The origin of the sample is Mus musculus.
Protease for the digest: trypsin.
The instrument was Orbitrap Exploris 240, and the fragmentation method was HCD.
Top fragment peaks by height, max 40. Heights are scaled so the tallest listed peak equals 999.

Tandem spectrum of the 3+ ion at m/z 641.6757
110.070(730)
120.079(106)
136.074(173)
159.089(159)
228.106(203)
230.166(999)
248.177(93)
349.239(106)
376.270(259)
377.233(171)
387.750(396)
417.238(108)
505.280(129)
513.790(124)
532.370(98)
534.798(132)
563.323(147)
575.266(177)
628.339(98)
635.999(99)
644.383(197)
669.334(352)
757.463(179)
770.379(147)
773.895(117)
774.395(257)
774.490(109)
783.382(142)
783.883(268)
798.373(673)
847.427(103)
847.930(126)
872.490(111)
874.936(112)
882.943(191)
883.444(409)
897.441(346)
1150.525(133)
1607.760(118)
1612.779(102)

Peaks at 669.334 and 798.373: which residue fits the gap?
A residue mass of 129.043, that of glutamate (E), matches the observed gap of 129.039.

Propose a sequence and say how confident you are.
[+229.1629]-FYEEVHDLERK[+229.1629]
Match confidence: almost certain
Next best: none

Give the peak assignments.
{"110.070": "imm. H", "120.079": "imm. F", "136.074": "imm. Y", "230.166": "tag ion", "349.239": "a1", "376.270": "y1", "377.233": "b1", "387.750": "y4²⁺", "505.280": "y6-NH3²⁺", "513.790": "y6²⁺", "532.370": "y2", "563.323": "y7²⁺", "575.266": "b7²⁺", "635.999": "parent-NH3³⁺", "644.383": "y3-NH3", "669.334": "b3", "757.463": "y4-NH3", "770.379": "a4", "773.895": "y10²⁺", "774.490": "y4", "798.373": "b4", "872.490": "y5-NH3", "897.441": "b5"}

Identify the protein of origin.
Nucleosome assembly protein 1-like 4 (Nap1l4, Q78ZA7), residues 84 to 94 (shared; other genes: 1).

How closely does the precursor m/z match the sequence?
That is an error of -13.0 ppm, since the calculated m/z is 641.6841.

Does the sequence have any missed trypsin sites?
The enzyme failed to cut after R10, giving a count of 1.